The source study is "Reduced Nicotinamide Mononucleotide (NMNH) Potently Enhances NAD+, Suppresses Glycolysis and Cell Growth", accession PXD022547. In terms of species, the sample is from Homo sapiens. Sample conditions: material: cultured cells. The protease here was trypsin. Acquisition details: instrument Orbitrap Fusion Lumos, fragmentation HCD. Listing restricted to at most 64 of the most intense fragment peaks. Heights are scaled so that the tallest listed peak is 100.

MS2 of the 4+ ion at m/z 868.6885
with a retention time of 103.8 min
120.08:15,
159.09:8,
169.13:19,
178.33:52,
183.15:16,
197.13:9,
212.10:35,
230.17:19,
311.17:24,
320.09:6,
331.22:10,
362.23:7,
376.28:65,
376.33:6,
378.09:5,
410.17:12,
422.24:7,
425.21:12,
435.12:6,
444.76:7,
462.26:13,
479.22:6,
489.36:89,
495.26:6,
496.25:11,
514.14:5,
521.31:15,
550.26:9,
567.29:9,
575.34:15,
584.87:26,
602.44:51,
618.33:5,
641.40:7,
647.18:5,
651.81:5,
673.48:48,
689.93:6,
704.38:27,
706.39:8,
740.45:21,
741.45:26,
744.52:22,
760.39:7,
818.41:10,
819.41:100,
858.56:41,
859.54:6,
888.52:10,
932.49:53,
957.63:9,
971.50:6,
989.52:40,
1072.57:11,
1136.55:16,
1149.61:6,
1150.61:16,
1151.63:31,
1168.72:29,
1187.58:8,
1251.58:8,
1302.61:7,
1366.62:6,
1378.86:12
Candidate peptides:
- (+229.16)-TMLEDLGM(+15.99)DDEGDDDPVPLPNVNAAILK(+229.16) (0.99)
Modified residues: a TMT 6/10/11-plex tag on the N-terminus, oxidation on M8 and a TMT 6/10/11-plex tag on K28; Precursor mass error: +1.3 ppm; Matched intensity: 73%; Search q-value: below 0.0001; From protein: S-phase kinase-associated protein 1 (SKP1, P63208); Species: Homo sapiens; Neutral mass: 3470.725 Da
Interpreted peaks: {"819.41": "b5", "489.36": "y2", "376.28": "y1", "932.49": "b6", "602.44": "y3", "673.48": "y4", "858.56": "y6", "989.52": "b7", "212.10": "int. PN", "1168.72": "y9", "704.38": "b4", "584.87": "y9²⁺", "311.17": "int. PNV", "744.52": "y5", "169.13": "int. PV-CO", "230.17": "cleaved tag", "1136.55": "b8", "575.34": "b3", "521.31": "int. PLPNV", "462.26": "b2", "425.21": "int. PNVN", "1378.86": "y11", "496.25": "int. PNVNA", "331.22": "b1", "567.29": "int. PNVNAA", "957.63": "y7", "197.13": "int. PV", "1251.58": "b9", "1187.58": "b9-CH4SO", "1302.61": "b10-CH4SO", "422.24": "int. PLPN", "689.93": "y11²⁺", "435.12": "int. GM(+15.99)DD", "971.50": "b7-H2O", "320.09": "int. GM(+15.99)D", "1366.62": "b10", "378.09": "int. M(+15.99)DD"}